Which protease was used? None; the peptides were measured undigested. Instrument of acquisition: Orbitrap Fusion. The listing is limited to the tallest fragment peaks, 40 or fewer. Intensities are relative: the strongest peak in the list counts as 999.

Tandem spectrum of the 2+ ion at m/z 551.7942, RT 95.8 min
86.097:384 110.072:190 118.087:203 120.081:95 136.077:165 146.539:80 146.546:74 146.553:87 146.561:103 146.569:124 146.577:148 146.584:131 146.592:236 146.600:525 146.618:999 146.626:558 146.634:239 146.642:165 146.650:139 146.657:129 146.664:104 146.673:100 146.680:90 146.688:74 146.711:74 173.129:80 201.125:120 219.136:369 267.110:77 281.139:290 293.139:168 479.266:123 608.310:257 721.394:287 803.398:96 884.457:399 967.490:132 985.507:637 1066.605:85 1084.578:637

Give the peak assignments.
118.087: y1, 219.136: y2, 479.266: b4, 608.310: b5, 721.394: b6, 884.457: b7, 985.507: b8, 967.490: b8-H2O, 201.125: a2, 86.097: immonium L/I, 110.072: immonium H, 136.077: immonium Y

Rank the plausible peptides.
{"DLIHEIYTV": 0.99}

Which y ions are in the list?
y1 and y2.

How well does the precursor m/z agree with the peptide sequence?
Against the calculated m/z of 551.7926, the error is +2.9 ppm.